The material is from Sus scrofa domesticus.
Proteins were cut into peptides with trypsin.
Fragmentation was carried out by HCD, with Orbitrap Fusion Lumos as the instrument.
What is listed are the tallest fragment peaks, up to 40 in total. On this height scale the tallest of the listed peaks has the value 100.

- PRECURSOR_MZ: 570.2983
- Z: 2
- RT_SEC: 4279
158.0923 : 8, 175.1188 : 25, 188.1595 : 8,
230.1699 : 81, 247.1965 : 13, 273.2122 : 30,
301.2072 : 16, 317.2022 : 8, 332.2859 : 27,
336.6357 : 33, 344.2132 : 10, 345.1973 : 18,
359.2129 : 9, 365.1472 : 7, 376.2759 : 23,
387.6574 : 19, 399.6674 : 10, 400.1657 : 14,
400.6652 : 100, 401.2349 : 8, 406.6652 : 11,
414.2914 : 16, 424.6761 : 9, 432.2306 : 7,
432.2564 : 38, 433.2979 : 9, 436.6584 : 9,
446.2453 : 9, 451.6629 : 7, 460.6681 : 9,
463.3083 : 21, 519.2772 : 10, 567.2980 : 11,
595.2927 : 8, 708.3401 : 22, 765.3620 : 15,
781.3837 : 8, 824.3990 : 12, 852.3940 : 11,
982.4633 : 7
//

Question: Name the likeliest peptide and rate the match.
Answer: (tmt)-ESFDGSIR (confident)

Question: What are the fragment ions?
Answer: [(158.0923, "y1-NH3"), (175.1188, "y1"), (230.1699, "intact tag"), (359.2129, "b1"), (432.2564, "y4"), (446.2453, "b2"), (708.3401, "b4"), (765.3620, "b5"), (781.3837, "y7"), (824.3990, "a6"), (852.3940, "b6")]

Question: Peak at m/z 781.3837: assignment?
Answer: The ion at m/z 781.3837 is y7, corresponding to the last 7 residues (SFDGSIR), charge 1+.

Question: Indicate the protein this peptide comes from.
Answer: Nucleolin (A0A480E602), residues 603 to 610; number of other genes with the same peptide: 6.

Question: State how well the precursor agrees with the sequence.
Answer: Compared with the calculated m/z (570.2983), the error amounts to -0.1 ppm.

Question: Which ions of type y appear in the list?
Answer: y1, y4 and y7.